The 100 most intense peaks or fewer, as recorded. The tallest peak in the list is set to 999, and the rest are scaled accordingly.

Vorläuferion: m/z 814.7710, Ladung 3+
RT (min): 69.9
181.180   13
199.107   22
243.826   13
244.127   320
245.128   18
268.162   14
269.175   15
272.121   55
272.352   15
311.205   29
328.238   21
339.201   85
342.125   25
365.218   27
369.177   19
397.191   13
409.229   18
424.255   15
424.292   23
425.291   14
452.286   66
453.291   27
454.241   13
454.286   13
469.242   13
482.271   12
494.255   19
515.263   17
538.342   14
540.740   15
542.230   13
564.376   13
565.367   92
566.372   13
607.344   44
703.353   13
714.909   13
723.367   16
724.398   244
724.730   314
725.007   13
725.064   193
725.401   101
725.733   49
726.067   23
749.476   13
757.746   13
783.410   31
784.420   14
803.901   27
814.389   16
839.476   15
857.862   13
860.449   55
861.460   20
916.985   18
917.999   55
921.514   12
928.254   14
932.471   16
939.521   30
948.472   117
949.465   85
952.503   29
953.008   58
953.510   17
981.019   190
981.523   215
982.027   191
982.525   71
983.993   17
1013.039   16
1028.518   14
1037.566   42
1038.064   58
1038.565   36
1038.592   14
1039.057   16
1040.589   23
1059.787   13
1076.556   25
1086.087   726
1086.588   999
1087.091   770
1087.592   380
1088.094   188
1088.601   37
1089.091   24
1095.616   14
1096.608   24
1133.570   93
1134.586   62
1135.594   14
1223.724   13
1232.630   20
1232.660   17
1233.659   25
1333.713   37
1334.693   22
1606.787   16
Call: [Carbamidomethyl]-DVPIGAIIC[Carbamidomethyl]ITVGKPEDIEAFK, probability 0.70
Peaks accounted for: 365.218: y3, 494.255: y4, 607.344: y5, 948.472: y8, 1076.556: y9, 1133.570: y10, 1232.660: y11, 1333.713: y12, 1606.787: y14, 803.901: y14++, 860.449: y15++, 916.985: y16++, 952.503: y17++, 981.019: y18++, 1037.566: y19++, 1086.087: y20++, 724.398: y20+++, 272.121: b2, 369.177: b3, 244.127: a2, 268.162: PIG internal, 339.201: PIGA internal, 342.125: PED internal, 452.286: PIGAI internal, 565.367: PIGAII internal, 245.128: a2 13C, 453.291: PIGAI internal 13C, 566.372: PIGAII internal 13C, 724.730: y20+++ 13C, 725.064: y20+++ 13C2, 725.401: y20+++ 13C3, 953.008: y17++ 13C, 953.510: y17++ 13C2, 981.523: y18++ 13C, 982.027: y18++ 13C2, 982.525: y18++ 13C3, 1038.064: y19++ 13C, 1038.565: y19++ 13C2, 1086.588: y20++ 13C, 1087.091: y20++ 13C2, 1087.592: y20++ 13C3, 1233.659: y11 13C

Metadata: The sample derives from Homo sapiens. Sample conditions: strain: FreeStyle 293-F; material: cells; treatment: vehicle (DMSO); time: 10 min. The protein sample was treated with trypsin for digestion.